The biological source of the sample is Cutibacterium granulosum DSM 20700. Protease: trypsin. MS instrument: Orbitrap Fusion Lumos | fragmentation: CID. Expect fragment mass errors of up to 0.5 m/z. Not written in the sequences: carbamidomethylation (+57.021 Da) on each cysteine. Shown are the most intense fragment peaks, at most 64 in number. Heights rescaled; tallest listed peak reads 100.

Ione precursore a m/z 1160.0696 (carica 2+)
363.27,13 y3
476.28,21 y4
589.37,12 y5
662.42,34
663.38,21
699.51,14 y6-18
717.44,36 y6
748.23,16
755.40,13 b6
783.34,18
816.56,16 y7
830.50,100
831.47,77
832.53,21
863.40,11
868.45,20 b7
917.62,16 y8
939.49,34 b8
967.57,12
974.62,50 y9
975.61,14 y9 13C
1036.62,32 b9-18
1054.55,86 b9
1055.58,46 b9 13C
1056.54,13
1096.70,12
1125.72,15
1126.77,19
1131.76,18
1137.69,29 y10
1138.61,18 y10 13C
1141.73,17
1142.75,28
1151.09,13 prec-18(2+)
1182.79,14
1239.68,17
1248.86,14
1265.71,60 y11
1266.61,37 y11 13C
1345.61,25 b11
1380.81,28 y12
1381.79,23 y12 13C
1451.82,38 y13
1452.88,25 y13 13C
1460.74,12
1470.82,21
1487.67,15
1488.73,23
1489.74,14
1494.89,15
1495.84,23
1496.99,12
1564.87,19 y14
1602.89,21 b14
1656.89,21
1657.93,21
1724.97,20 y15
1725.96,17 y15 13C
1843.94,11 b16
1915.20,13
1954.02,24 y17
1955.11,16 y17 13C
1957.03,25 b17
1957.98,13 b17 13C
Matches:
  HVETQCLADQYGTVQIISTR | strong
Elemental formula: C98H159N29O34S | Error: -3.4 ppm | Backbone bonds with an ion: 14 of 19 | Organism: Cutibacterium granulosum | Neutral mass: 2318.125 Da | Residues the ladder does not order: H1-E3, T4-Q5, S18-R20